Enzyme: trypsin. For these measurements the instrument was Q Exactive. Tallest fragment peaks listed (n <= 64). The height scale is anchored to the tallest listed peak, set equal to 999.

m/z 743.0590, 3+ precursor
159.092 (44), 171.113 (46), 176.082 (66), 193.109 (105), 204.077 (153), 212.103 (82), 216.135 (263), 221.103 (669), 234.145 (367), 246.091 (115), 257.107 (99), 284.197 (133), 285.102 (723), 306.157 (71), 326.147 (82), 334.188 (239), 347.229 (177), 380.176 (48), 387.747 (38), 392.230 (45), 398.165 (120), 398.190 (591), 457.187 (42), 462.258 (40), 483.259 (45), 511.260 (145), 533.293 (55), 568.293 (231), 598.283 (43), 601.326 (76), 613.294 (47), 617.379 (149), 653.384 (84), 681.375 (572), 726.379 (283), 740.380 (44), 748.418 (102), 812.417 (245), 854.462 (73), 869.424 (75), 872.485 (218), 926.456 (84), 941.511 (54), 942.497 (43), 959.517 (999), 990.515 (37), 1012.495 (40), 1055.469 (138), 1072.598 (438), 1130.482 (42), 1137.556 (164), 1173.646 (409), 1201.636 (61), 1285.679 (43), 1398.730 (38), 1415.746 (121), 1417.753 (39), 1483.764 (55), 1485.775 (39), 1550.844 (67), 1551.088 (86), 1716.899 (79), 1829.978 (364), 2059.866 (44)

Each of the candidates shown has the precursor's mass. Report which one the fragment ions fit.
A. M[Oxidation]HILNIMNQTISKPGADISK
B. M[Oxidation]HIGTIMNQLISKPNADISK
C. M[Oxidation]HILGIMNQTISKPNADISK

Candidate C, M[Oxidation]HILGIMNQTISKPNADISK. Matched b and y ions per candidate: 10 for A, 11 for B and 18 for C.

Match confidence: 99%
Fragment matches:
171.113 → internal-LG
212.103 → internal-PN
216.135 → y2-H2O+
221.103 → b2-CH4SO+
234.145 → y2+
246.091 → internal-MN
257.107 → a2+
284.197 → internal-ILG
285.102 → b2+
334.188 → b3-CH4SO+
347.229 → y3+
380.176 → b3-H2O+
398.165 → internal-PNAD
398.190 → b3+
462.258 → y4+
533.293 → y5+
568.293 → b5+
598.283 → internal-PNADIS
617.379 → b6-CH4SO+
653.384 → a6+
681.375 → b6+
726.379 → y7-H2O+
748.418 → b7-CH4SO+
812.417 → b7+
872.485 → y8+
926.456 → b8+
941.511 → y9-H2O+
942.497 → y9-NH3+
959.517 → y9+
990.515 → b9-CH4SO+
1072.598 → y10+
1137.556 → b10-H2O+
1173.646 → y11+
1398.730 → y13-NH3+
1415.746 → y13+
1483.764 → b13+
1716.899 → y16+
1829.978 → y17+